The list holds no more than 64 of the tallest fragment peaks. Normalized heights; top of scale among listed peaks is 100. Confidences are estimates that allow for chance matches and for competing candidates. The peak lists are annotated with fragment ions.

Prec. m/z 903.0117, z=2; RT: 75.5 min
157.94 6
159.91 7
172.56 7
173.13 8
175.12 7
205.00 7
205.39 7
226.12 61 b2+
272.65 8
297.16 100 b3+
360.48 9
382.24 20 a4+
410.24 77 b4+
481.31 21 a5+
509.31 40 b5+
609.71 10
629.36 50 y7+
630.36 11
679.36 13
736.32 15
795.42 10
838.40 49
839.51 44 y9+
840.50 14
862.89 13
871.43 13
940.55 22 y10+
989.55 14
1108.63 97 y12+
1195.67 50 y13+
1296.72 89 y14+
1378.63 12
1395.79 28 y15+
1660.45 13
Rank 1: PQALVTSPATPLPAGSGIK
Chance of being right: 99%
Modifications: none
Elemental formula: C81H137N21O25
Explained intensity: 73%
Bond coverage: 9 of 18
Species: Mus musculus
Order taken from the database: P1-Q2, P8-A9, P11-L12, P13-K19

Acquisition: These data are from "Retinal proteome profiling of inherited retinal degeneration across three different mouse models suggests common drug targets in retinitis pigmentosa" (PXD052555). The material is from Mus musculus. Peptides were generated by digestion with trypsin. Fragment spectra were generated by HCD and measured on Q Exactive.